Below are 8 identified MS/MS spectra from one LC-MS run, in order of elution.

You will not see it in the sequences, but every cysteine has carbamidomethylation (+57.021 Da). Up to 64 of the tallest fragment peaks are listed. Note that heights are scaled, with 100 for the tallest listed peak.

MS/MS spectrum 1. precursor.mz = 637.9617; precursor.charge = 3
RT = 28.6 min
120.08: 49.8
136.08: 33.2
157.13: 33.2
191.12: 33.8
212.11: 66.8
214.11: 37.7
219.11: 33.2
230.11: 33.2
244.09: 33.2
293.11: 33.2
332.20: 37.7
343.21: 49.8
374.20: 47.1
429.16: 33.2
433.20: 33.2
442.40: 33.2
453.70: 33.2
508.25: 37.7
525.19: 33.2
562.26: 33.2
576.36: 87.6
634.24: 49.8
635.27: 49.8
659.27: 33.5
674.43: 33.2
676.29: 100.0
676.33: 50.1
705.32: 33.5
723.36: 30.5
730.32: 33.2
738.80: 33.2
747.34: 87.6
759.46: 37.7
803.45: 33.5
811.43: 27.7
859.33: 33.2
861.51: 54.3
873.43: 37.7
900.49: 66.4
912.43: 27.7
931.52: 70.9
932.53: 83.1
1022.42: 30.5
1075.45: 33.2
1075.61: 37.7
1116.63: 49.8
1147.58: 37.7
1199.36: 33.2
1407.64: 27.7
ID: AFLSPEDIYEANEGSNR (90%)
Backbone bonds with an ion: 7 of 16
Peak assignments:
120.08: 49.8 Imm-F
136.08: 33.2 Imm-Y
157.13: 33.2 none
191.12: 33.8 a2
212.11: 66.8 none
214.11: 37.7 none
219.11: 33.2 b2
230.11: 33.2 none
244.09: 33.2 none
293.11: 33.2 none
332.20: 37.7 b3
343.21: 49.8 none
374.20: 47.1 none
429.16: 33.2 internal-SPED
433.20: 33.2 y4
442.40: 33.2 none
453.70: 33.2 none
508.25: 37.7 none
525.19: 33.2 none
562.26: 33.2 y5
576.36: 87.6 none
634.24: 49.8 none
635.27: 49.8 none
659.27: 33.5 y6-NH3
674.43: 33.2 none
676.29: 100.0 y6
676.33: 50.1 none
705.32: 33.5 none
723.36: 30.5 none
730.32: 33.2 y7-NH3
738.80: 33.2 y13-NH3²⁺
747.34: 87.6 y7
759.46: 37.7 none
803.45: 33.5 none
811.43: 27.7 none
859.33: 33.2 y8-NH3
861.51: 54.3 none
873.43: 37.7 b8
900.49: 66.4 none
912.43: 27.7 y16-NH3²⁺
931.52: 70.9 none
932.53: 83.1 none
1022.42: 30.5 y9-NH3
1075.45: 33.2 none
1075.61: 37.7 none
1116.63: 49.8 none
1147.58: 37.7 none
1199.36: 33.2 none
1407.64: 27.7 none

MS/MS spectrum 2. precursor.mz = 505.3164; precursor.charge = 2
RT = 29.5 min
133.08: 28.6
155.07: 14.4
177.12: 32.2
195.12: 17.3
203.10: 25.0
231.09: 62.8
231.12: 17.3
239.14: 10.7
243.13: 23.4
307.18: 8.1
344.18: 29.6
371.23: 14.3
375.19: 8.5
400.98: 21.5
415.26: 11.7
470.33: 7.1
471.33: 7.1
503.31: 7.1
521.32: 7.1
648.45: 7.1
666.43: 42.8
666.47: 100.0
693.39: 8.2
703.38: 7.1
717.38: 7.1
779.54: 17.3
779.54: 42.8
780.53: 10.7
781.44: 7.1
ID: TELPVPLLK (90%)
Backbone bonds with an ion: 3 of 8
Peak assignments:
133.08: 28.6 none
155.07: 14.4 none
177.12: 32.2 none
195.12: 17.3 none
203.10: 25.0 a2
231.09: 62.8 b2
231.12: 17.3 none
239.14: 10.7 none
243.13: 23.4 internal-EL
307.18: 8.1 none
344.18: 29.6 b3
371.23: 14.3 none
375.19: 8.5 none
400.98: 21.5 none
415.26: 11.7 none
470.33: 7.1 y4
471.33: 7.1 none
503.31: 7.1 none
521.32: 7.1 none
648.45: 7.1 none
666.43: 42.8 none
666.47: 100.0 y6
693.39: 8.2 none
703.38: 7.1 none
717.38: 7.1 none
779.54: 17.3 y7
779.54: 42.8 none
780.53: 10.7 none
781.44: 7.1 none

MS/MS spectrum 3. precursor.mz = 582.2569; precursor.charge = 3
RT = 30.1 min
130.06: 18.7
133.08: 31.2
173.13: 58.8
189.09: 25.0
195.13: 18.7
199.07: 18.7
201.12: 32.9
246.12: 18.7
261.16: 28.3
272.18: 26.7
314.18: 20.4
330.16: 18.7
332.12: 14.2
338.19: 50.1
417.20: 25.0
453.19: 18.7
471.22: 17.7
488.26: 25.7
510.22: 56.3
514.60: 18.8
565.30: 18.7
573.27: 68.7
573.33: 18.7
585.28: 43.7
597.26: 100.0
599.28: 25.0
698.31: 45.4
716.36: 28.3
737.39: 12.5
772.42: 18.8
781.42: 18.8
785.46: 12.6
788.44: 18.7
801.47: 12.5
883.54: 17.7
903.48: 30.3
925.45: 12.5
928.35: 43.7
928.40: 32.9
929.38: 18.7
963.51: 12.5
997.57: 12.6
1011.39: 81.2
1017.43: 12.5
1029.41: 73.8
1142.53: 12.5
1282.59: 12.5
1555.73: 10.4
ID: SLESWITDDTSGDYR (99%)
Backbone bonds with an ion: 10 of 14
Peak assignments:
130.06: 18.7 none
133.08: 31.2 none
173.13: 58.8 a2
189.09: 25.0 none
195.13: 18.7 none
199.07: 18.7 none
201.12: 32.9 b2
246.12: 18.7 none
261.16: 28.3 none
272.18: 26.7 none
314.18: 20.4 none
330.16: 18.7 b3
332.12: 14.2 none
338.19: 50.1 y2
417.20: 25.0 b4
453.19: 18.7 y3
471.22: 17.7 none
488.26: 25.7 none
510.22: 56.3 y4
514.60: 18.8 none
565.30: 18.7 none
573.27: 68.7 none
573.33: 18.7 none
585.28: 43.7 b5-H2O
597.26: 100.0 y5
599.28: 25.0 none
698.31: 45.4 y6
716.36: 28.3 b6
737.39: 12.5 none
772.42: 18.8 none
781.42: 18.8 none
785.46: 12.6 none
788.44: 18.7 none
801.47: 12.5 none
883.54: 17.7 none
903.48: 30.3 none
925.45: 12.5 none
928.35: 43.7 y8
928.40: 32.9 none
929.38: 18.7 none
963.51: 12.5 none
997.57: 12.6 none
1011.39: 81.2 y9-H2O
1017.43: 12.5 none
1029.41: 73.8 y9
1142.53: 12.5 none
1282.59: 12.5 none
1555.73: 10.4 none

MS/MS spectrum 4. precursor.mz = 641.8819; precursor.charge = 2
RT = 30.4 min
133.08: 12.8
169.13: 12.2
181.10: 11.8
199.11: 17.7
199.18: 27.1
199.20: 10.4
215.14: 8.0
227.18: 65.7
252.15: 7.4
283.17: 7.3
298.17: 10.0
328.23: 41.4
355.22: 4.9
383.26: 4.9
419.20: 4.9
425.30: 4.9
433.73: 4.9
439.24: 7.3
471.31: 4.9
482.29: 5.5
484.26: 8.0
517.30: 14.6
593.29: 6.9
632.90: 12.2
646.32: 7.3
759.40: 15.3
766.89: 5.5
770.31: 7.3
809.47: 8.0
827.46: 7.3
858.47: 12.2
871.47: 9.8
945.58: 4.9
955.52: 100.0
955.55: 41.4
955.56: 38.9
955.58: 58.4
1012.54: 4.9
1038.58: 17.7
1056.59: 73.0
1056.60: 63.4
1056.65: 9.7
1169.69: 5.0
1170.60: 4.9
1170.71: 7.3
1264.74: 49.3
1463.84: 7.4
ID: ILTPVLEQLEK (99%)
Backbone bonds with an ion: 6 of 10
Peak assignments:
133.08: 12.8 none
169.13: 12.2 none
181.10: 11.8 none
199.11: 17.7 none
199.18: 27.1 a2
199.20: 10.4 none
215.14: 8.0 none
227.18: 65.7 b2
252.15: 7.4 none
283.17: 7.3 none
298.17: 10.0 none
328.23: 41.4 b3
355.22: 4.9 none
383.26: 4.9 none
419.20: 4.9 none
425.30: 4.9 none
433.73: 4.9 none
439.24: 7.3 none
471.31: 4.9 none
482.29: 5.5 none
484.26: 8.0 none
517.30: 14.6 y4
593.29: 6.9 none
632.90: 12.2 prec-H2O²⁺
646.32: 7.3 y5
759.40: 15.3 none
766.89: 5.5 none
770.31: 7.3 none
809.47: 8.0 none
827.46: 7.3 none
858.47: 12.2 y7
871.47: 9.8 none
945.58: 4.9 none
955.52: 100.0 none
955.55: 41.4 y8
955.56: 38.9 none
955.58: 58.4 none
1012.54: 4.9 none
1038.58: 17.7 y9-H2O
1056.59: 73.0 none
1056.60: 63.4 y9
1056.65: 9.7 none
1169.69: 5.0 y10
1170.60: 4.9 none
1170.71: 7.3 none
1264.74: 49.3 none
1463.84: 7.4 none

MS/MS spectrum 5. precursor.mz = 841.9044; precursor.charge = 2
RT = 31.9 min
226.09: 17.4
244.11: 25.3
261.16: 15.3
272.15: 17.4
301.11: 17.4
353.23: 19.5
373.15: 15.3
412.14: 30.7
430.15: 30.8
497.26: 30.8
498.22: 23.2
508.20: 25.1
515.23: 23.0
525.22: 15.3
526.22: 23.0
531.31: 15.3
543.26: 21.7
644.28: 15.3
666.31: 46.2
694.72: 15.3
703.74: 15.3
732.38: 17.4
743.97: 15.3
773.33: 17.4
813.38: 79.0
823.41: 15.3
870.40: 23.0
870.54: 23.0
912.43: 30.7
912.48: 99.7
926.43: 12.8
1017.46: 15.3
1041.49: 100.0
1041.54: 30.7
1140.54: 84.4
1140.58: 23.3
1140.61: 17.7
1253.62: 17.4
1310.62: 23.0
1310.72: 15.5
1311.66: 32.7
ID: ENEGLVEVFYQAER (99%)
Backbone bonds with an ion: 7 of 13
Peak assignments:
226.09: 17.4 b2-H2O
244.11: 25.3 none
261.16: 15.3 none
272.15: 17.4 none
301.11: 17.4 internal-NEG
353.23: 19.5 none
373.15: 15.3 b3
412.14: 30.7 b4-H2O
430.15: 30.8 b4
497.26: 30.8 none
498.22: 23.2 none
508.20: 25.1 none
515.23: 23.0 none
525.22: 15.3 b5-H2O
526.22: 23.0 b5-NH3
531.31: 15.3 none
543.26: 21.7 none
644.28: 15.3 none
666.31: 46.2 y5
694.72: 15.3 none
703.74: 15.3 none
732.38: 17.4 none
743.97: 15.3 none
773.33: 17.4 none
813.38: 79.0 y6
823.41: 15.3 none
870.40: 23.0 b8
870.54: 23.0 none
912.43: 30.7 none
912.48: 99.7 y7
926.43: 12.8 none
1017.46: 15.3 b9
1041.49: 100.0 y8
1041.54: 30.7 none
1140.54: 84.4 none
1140.58: 23.3 y9
1140.61: 17.7 none
1253.62: 17.4 y10
1310.62: 23.0 none
1310.72: 15.5 y11
1311.66: 32.7 none

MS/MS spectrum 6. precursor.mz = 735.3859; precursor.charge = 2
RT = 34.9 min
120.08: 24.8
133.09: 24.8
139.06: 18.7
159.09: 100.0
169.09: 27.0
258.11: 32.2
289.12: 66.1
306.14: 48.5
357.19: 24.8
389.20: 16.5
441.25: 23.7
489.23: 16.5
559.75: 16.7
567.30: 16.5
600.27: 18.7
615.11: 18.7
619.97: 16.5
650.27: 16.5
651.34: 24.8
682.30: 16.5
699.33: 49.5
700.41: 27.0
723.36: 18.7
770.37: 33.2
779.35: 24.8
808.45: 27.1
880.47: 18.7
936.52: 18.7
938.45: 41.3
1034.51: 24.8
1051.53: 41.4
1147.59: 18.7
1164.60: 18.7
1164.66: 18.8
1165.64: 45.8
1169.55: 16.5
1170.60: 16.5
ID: DAAVENVAPAIIWT (99%)
Backbone bonds with an ion: 8 of 13
Peak assignments:
120.08: 24.8 none
133.09: 24.8 none
139.06: 18.7 none
159.09: 100.0 Imm-W
169.09: 27.0 internal-AP
258.11: 32.2 b3
289.12: 66.1 none
306.14: 48.5 y2
357.19: 24.8 b4
389.20: 16.5 none
441.25: 23.7 none
489.23: 16.5 none
559.75: 16.7 none
567.30: 16.5 none
600.27: 18.7 b6
615.11: 18.7 none
619.97: 16.5 none
650.27: 16.5 none
651.34: 24.8 none
682.30: 16.5 b7-NH3
699.33: 49.5 b7
700.41: 27.0 y6
723.36: 18.7 none
770.37: 33.2 b8
779.35: 24.8 none
808.45: 27.1 none
880.47: 18.7 none
936.52: 18.7 none
938.45: 41.3 b10
1034.51: 24.8 b11-NH3
1051.53: 41.4 b11
1147.59: 18.7 b12-NH3
1164.60: 18.7 b12
1164.66: 18.8 none
1165.64: 45.8 none
1169.55: 16.5 none
1170.60: 16.5 none

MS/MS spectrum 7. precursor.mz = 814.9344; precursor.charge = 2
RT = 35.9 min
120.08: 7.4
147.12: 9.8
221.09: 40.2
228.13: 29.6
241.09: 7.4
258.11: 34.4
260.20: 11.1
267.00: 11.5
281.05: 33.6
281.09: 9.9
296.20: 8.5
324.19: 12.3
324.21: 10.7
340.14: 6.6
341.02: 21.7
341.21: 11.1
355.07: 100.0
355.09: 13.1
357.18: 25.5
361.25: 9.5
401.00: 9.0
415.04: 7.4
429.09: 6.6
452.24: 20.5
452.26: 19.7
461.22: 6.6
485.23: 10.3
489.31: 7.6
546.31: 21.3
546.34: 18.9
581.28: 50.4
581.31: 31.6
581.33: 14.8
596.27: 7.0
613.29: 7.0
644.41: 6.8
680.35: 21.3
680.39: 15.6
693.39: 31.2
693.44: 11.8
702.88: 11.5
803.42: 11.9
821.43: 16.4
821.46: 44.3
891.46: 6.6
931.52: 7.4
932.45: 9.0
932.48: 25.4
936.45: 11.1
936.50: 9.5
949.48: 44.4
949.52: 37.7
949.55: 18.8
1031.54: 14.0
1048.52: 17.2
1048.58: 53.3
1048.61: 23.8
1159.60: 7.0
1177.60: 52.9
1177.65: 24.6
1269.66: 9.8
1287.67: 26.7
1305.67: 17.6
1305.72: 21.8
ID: [Gln->pyro-Glu]-QLVQEVQQFGQTLK (99%)
Backbone bonds with an ion: 12 of 13
Peak assignments:
120.08: 7.4 Imm-F
147.12: 9.8 y1
221.09: 40.2 none
228.13: 29.6 internal-VQ
241.09: 7.4 none
258.11: 34.4 internal-QE
260.20: 11.1 y2
267.00: 11.5 none
281.05: 33.6 none
281.09: 9.9 none
296.20: 8.5 a3
324.19: 12.3 b3
324.21: 10.7 none
340.14: 6.6 none
341.02: 21.7 none
341.21: 11.1 none
355.07: 100.0 none
355.09: 13.1 none
357.18: 25.5 internal-VQE
361.25: 9.5 y3
401.00: 9.0 none
415.04: 7.4 none
429.09: 6.6 none
452.24: 20.5 b4
452.26: 19.7 none
461.22: 6.6 internal-QQFG
485.23: 10.3 internal-QEVQ
489.31: 7.6 y4
546.31: 21.3 y5
546.34: 18.9 none
581.28: 50.4 b5
581.31: 31.6 none
581.33: 14.8 none
596.27: 7.0 none
613.29: 7.0 none
644.41: 6.8 none
680.35: 21.3 b6
680.39: 15.6 none
693.39: 31.2 y6
693.44: 11.8 none
702.88: 11.5 y12²⁺
803.42: 11.9 y7-H2O
821.43: 16.4 none
821.46: 44.3 y7
891.46: 6.6 none
931.52: 7.4 y8-H2O
932.45: 9.0 none
932.48: 25.4 y8-NH3
936.45: 11.1 none
936.50: 9.5 b8
949.48: 44.4 none
949.52: 37.7 y8
949.55: 18.8 none
1031.54: 14.0 y9-NH3
1048.52: 17.2 none
1048.58: 53.3 y9
1048.61: 23.8 none
1159.60: 7.0 y10-H2O
1177.60: 52.9 y10
1177.65: 24.6 none
1269.66: 9.8 none
1287.67: 26.7 y11-H2O
1305.67: 17.6 y11
1305.72: 21.8 none

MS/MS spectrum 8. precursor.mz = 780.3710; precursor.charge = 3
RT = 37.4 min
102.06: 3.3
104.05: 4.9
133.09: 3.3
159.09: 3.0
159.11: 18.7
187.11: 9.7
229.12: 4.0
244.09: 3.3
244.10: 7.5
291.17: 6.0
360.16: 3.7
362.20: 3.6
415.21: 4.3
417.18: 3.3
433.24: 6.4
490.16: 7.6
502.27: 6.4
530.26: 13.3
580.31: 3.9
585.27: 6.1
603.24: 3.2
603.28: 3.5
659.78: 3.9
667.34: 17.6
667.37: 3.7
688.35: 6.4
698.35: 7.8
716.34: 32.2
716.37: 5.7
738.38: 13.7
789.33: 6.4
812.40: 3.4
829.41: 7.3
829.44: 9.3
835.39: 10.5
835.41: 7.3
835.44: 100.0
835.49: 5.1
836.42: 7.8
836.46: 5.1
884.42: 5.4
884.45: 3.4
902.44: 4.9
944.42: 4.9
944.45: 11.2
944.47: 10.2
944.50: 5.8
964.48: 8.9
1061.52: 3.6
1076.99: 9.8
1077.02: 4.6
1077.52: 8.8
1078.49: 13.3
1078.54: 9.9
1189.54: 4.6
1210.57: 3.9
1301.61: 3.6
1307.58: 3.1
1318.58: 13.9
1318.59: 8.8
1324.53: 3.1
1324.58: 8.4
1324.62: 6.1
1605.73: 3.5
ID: SVPFDGLWIDMNEPASFAAGSK (99%)
Backbone bonds with an ion: 14 of 21
Peak assignments:
102.06: 3.3 Imm-E
104.05: 4.9 Imm-M
133.09: 3.3 none
159.09: 3.0 Imm-W
159.11: 18.7 a2
187.11: 9.7 b2
229.12: 4.0 internal-ID
244.09: 3.3 none
244.10: 7.5 internal-NE
291.17: 6.0 y3
360.16: 3.7 internal-IDM
362.20: 3.6 y4
415.21: 4.3 none
417.18: 3.3 internal-PFDG
433.24: 6.4 y5
490.16: 7.6 internal-DMNE
502.27: 6.4 none
530.26: 13.3 internal-PFDGL
580.31: 3.9 y6
585.27: 6.1 b6-H2O
603.24: 3.2 none
603.28: 3.5 b6
659.78: 3.9 none
667.34: 17.6 y7
667.37: 3.7 none
688.35: 6.4 none
698.35: 7.8 b7-H2O
716.34: 32.2 internal-PFDGLW
716.37: 5.7 b7
738.38: 13.7 y8
789.33: 6.4 none
812.40: 3.4 y15²⁺
829.41: 7.3 none
829.44: 9.3 none
835.39: 10.5 none
835.41: 7.3 none
835.44: 100.0 y9
835.49: 5.1 none
836.42: 7.8 none
836.46: 5.1 none
884.42: 5.4 b8-H2O
884.45: 3.4 none
902.44: 4.9 b8
944.42: 4.9 none
944.45: 11.2 none
944.47: 10.2 none
944.50: 5.8 none
964.48: 8.9 y10
1061.52: 3.6 y11-NH3
1076.99: 9.8 y20²⁺
1077.02: 4.6 none
1077.52: 8.8 none
1078.49: 13.3 none
1078.54: 9.9 y11
1189.54: 4.6 none
1210.57: 3.9 none
1301.61: 3.6 none
1307.58: 3.1 y13-NH3
1318.58: 13.9 none
1318.59: 8.8 none
1324.53: 3.1 none
1324.58: 8.4 y13
1324.62: 6.1 none
1605.73: 3.5 y15-H2O

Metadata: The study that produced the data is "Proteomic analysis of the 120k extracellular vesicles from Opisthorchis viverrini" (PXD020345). The material is from Opisthorchis viverrini. Vesicles from adult fluke culture medium purified by ultracentrifugation and an iodixanol gradient; trypsin shaving, sonication cargo release, Triton/SDS membrane solubilisation; in-gel digestion (5 slices); Eksigent nanoLC C18, TripleTOF 6600, positive mode, information-dependent acquisition. Conditions of this sample: material: 120k extracellular vesicles from adult worm excretory/secretory products; medium: RPMI 1640 with 1% glucose; extract: intravesicular cargo proteins (sonication release); fraction: gel slice 2. Enzymatic digestion was performed using trypsin. Tandem mass spectra were obtained on TripleTOF 6600.